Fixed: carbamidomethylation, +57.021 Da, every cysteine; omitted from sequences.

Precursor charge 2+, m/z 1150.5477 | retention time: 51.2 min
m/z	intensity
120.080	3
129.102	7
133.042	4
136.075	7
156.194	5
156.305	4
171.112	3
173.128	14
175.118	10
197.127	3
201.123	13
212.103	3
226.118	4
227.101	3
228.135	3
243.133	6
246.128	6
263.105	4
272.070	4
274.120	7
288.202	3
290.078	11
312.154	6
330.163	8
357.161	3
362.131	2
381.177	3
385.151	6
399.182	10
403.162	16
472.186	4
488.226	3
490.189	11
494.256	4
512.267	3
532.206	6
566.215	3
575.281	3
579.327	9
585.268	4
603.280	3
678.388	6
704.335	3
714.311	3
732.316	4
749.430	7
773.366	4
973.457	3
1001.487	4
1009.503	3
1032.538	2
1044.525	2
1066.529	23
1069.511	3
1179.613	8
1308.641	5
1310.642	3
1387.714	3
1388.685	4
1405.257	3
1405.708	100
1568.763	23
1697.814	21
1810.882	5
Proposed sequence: SIECIEYPELGMEAVYQIR, probability 99%
Share of listed intensity explained: 81%; Backbone bonds with an ion: 15 of 18; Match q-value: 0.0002; Order taken from the database: S1-I2, M12-E13, Y16-Q17
Peak annotations: 175.118 y1+; 288.202 y2+; 579.327 y4+; 678.388 y5+; 749.430 y6+; 1009.503 y8+; 1066.529 y9+; 1179.613 y10+; 1308.641 y11+; 1405.708 y12+; 1568.763 y13+; 1697.814 y14+; 1810.882 y15+; 201.123 b2+; 330.163 b3+; 490.189 b4+; 603.280 b5+; 732.316 b6+; 1387.714 y12-H2O+; 1388.685 y12-NH3+; 312.154 b3-H2O+; 472.186 b4-H2O+; 585.268 b5-H2O+; 714.311 b6-H2O+; 173.128 a2+; 575.281 a5+; 171.112 internal LG; 227.101 internal PE; 243.133 internal IE; 246.128 internal CI-CO; 272.070 internal EC-H2O; 274.120 internal CI; 290.078 internal EC; 385.151 internal IEC-H2O; 403.162 internal IEC; 532.206 internal ECIE; 133.042 immonium C(cam); 136.075 immonium Y

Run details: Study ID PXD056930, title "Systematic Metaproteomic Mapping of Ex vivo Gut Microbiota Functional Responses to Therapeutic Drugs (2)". The sample: organism: human gut metagenome; material: feces (ex vivo cultured gut microbiota). Digestion: trypsin. MS2 spectra: HCD, acquired on Orbitrap Exploris 480.